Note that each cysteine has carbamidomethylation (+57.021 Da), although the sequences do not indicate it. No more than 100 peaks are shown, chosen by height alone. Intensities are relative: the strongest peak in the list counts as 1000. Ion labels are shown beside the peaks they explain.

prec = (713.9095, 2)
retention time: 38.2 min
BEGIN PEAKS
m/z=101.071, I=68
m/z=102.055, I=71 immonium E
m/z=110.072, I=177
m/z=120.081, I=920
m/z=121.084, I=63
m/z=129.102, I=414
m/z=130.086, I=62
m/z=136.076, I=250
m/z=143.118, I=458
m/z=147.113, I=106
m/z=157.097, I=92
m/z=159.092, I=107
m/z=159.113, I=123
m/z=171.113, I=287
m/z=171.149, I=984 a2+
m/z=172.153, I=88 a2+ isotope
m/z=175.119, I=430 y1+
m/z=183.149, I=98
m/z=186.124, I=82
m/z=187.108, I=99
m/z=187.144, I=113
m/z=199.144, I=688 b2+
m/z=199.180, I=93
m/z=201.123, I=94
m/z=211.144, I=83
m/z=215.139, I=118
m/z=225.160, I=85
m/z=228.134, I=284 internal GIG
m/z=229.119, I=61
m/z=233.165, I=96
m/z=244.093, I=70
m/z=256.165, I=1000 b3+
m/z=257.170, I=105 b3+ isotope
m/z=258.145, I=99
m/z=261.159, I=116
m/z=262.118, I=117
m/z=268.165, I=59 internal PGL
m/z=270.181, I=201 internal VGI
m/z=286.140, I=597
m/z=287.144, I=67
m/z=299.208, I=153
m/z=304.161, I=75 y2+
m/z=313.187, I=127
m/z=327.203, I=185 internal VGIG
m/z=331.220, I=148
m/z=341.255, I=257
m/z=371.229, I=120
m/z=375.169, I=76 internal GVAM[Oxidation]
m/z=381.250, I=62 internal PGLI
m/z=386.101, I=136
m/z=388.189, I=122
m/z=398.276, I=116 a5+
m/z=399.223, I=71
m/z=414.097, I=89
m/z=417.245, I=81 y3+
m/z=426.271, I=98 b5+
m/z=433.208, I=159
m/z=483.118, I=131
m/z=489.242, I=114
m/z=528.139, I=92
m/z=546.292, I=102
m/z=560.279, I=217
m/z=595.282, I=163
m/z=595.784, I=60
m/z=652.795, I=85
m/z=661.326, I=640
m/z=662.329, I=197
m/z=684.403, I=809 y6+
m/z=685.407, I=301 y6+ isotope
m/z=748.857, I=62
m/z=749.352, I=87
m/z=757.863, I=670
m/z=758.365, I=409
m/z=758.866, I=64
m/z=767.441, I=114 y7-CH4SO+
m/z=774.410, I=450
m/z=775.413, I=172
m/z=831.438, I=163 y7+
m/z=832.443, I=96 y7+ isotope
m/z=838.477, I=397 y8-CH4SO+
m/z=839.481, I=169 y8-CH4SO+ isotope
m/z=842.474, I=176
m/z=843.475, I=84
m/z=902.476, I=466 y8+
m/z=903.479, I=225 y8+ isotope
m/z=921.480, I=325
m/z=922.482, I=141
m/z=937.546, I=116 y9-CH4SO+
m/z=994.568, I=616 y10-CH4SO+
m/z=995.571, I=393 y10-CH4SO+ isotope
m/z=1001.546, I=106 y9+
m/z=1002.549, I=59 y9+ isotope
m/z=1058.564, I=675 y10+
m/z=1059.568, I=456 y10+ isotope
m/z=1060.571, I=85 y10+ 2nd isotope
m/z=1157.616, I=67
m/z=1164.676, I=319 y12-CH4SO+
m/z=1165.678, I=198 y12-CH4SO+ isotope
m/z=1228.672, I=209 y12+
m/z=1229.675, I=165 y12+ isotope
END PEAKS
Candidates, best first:
1) VVGIGVAM[Oxidation]PGLIER (99%)
Mods: oxidation on M8 | Molecular formula: C63H111N17O18S | Matched intensity: 49% | Residues the ladder does not order: P9-L11

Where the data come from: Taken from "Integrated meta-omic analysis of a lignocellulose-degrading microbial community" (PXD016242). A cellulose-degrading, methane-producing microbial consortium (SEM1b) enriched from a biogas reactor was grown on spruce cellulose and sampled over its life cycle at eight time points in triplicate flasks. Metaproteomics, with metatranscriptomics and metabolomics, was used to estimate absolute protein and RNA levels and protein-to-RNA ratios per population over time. Experimental condition: organism: SEM1b microbial consortium (Ruminiclostridium thermocellum, Coprothermobacter proteolyticus, Methanothermobacter thermautotrophicus and others); material: cells from culture; medium: spruce cellulose medium; time: 23 h. Digestion of the proteins employed trypsin. Fragment spectra were generated by HCD and measured on Q Exactive.